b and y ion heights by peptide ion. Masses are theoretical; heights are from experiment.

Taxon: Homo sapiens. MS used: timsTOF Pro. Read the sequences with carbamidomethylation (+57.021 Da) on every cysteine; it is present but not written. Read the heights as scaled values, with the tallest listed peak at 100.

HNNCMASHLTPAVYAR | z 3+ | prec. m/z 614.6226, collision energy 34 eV
252.109 [15%] [b2]
338.692 [13%] [y6^2+]
366.152 [14%] [b3]
408.150 [7%] [b7^2+]
409.219 [12%] [y3]
476.679 [47%] [b8^2+]
508.288 [10%] [y4]
514.288 [12%] [y9^2+]
526.183 [25%] [b4]
533.221 [20%] [b9^2+]
557.804 [13%] [y10^2+]
579.325 [15%] [y5]
583.745 [16%] [b10^2+]
632.271 [11%] [b11^2+]
657.223 [19%] [b5]
676.378 [100%] [y6]
728.260 [18%] [b6]
738.858 [12%] [y13^2+]
777.425 [80%] [y7]
795.879 [13%] [y14^2+]
815.292 [41%] [b7]
834.375 [6%] [b15^2+]
852.901 [9%] [y15^2+]
890.509 [27%] [y8]
952.351 [8%] [b8]
1027.568 [14%] [y9]
1065.435 [8%] [b9]
1114.600 [5%] [y10]
1185.637 [13%] [y11]

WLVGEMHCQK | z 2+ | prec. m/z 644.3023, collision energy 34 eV
300.171 [43%] [b2]
435.202 [44%] [y3]
572.261 [88%] [y4]
703.301 [42%] [y5]
832.344 [7%] [y6]
889.365 [47%] [y7]
988.434 [83%] [y8]
1101.518 [100%] [y9]

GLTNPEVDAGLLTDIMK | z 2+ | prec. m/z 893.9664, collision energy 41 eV
278.153 [60%] [y2]
506.264 [100%] [y4]
607.312 [67%] [y5]
720.396 [76%] [y6]
826.394 [31%] [b8]
890.502 [77%] [y8]
897.431 [11%] [b9]
961.539 [90%] [y9]
1076.566 [68%] [y10]
1401.729 [52%] [y13]

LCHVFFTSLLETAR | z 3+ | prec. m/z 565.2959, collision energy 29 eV
347.204 [70%] [y3]
402.697 [67%] [b6^2+]
411.181 [64%] [b3]
476.246 [60%] [y4]
510.249 [50%] [b4]
589.330 [96%] [y5]
657.318 [100%] [b5]
702.414 [48%] [y6]
789.446 [72%] [y7]
804.386 [93%] [b6]
890.494 [68%] [y8]
992.466 [87%] [b8]
1105.550 [83%] [b9]
1184.631 [94%] [y10]

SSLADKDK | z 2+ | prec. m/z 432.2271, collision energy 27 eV
288.155 [13%] [b3]
359.193 [13%] [b4]
505.262 [53%] [y4]
576.299 [100%] [y5]
689.383 [60%] [y6]
776.415 [23%] [y7]

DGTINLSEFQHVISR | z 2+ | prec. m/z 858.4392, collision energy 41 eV
375.235 [93%] [y3]
387.187 [78%] [b4]
474.303 [86%] [y4]
501.230 [87%] [b5]
611.362 [100%] [y5]
614.314 [99%] [b6]
739.421 [63%] [y6]
886.489 [92%] [y7]
1015.532 [71%] [y8]
1102.564 [10%] [y9]
1329.691 [44%] [y11]
1341.643 [59%] [b12]
1454.727 [69%] [b13]

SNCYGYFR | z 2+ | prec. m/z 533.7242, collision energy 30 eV
362.113 [34%] [b3]
485.251 [54%] [y3]
542.272 [57%] [y4]
705.336 [100%] [y5]
865.366 [54%] [y6]
979.409 [41%] [y7]

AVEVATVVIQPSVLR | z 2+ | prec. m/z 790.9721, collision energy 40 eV
288.203 [77%] [y2]
300.155 [72%] [b3]
399.224 [30%] [b4]
470.261 [95%] [b5]
571.356 [52%] [y5]
670.377 [88%] [b7]
699.415 [83%] [y6]
769.445 [52%] [b8]
812.499 [58%] [y7]
911.567 [52%] [y8]
1010.636 [62%] [y9]
1111.683 [15%] [y10]
1182.720 [100%] [y11]
1281.789 [48%] [y12]

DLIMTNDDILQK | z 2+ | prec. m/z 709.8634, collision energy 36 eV
388.255 [76%] [y3]
473.243 [38%] [b4]
616.366 [29%] [y5]
731.393 [7%] [y6]
845.436 [64%] [y7]
918.387 [71%] [b8]
946.484 [94%] [y8]
1077.525 [100%] [y9]
1144.555 [54%] [b10]
1190.609 [59%] [y10]

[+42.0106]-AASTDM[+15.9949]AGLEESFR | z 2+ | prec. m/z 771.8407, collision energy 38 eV
272.124 [68%] [b3]
409.219 [50%] [y3]
488.199 [67%] [b5]
538.262 [53%] [y4]
635.234 [44%] [b6]
667.305 [69%] [y5]
706.271 [25%] [b7]
780.389 [65%] [y6]
837.410 [100%] [y7]
876.377 [66%] [b9]
908.447 [52%] [y8]
1055.483 [37%] [y9]
1170.510 [40%] [y10]
1271.557 [29%] [y11]
1358.589 [7%] [y12]

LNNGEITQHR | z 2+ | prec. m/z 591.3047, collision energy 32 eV
312.178 [45%] [y2]
440.236 [46%] [y3]
528.241 [16%] [b5]
541.284 [38%] [y4]
654.368 [63%] [y5]
783.411 [24%] [y6]
840.432 [100%] [y7]
954.475 [20%] [y8]
1007.490 [20%] [b9]
1068.518 [20%] [y9]

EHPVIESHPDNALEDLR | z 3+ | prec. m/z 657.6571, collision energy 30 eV
267.109 [80%] [b2]
465.227 [100%] [b8^2+]
705.357 [37%] [b6]
754.871 [68%] [y13^2+]
792.389 [33%] [b7]
830.437 [22%] [y7]
842.384 [69%] [b15^2+]
852.931 [59%] [y15^2+]
929.448 [40%] [b8]
945.464 [32%] [y8]
1042.516 [60%] [y9]
1266.607 [41%] [y11]